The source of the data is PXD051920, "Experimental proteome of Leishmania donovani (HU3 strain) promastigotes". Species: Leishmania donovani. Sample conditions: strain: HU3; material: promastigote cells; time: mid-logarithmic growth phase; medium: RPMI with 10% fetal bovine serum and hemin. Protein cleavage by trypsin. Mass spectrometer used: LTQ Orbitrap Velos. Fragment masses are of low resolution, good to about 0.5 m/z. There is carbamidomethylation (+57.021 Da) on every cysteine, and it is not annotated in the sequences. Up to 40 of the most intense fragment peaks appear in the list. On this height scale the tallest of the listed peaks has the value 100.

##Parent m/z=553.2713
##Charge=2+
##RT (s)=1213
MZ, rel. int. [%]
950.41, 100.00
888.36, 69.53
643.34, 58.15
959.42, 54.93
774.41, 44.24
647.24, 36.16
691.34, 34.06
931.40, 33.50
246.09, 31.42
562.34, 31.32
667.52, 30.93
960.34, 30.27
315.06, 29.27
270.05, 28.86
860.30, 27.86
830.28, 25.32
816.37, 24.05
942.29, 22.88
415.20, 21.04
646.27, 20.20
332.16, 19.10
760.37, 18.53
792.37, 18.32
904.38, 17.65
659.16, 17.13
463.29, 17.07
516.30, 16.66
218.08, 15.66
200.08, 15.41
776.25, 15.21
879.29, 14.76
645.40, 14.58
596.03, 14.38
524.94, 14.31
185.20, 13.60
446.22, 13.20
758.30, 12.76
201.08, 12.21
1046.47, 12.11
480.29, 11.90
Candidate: REEEVMNAK - secure
Formula: C44H76N14O17S
Calculated mass: 1104.5234 Da
Error: +4.2 ppm
Cleavages seen: 6 of 8
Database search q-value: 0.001
Observed mass: 1104.528 Da
Order not shown by the fragments: R1-E3
Fragment matches: 200.08 y2-H2O; 218.08 y2; 332.16 y3; 415.20 b3; 446.22 y4-NH3; 463.29 y4; 480.29 b8++; 562.34 y5; 643.34 b5; 691.34 y6; 774.41 b6; 888.36 b7; 959.42 b8; 960.34 b8 isotope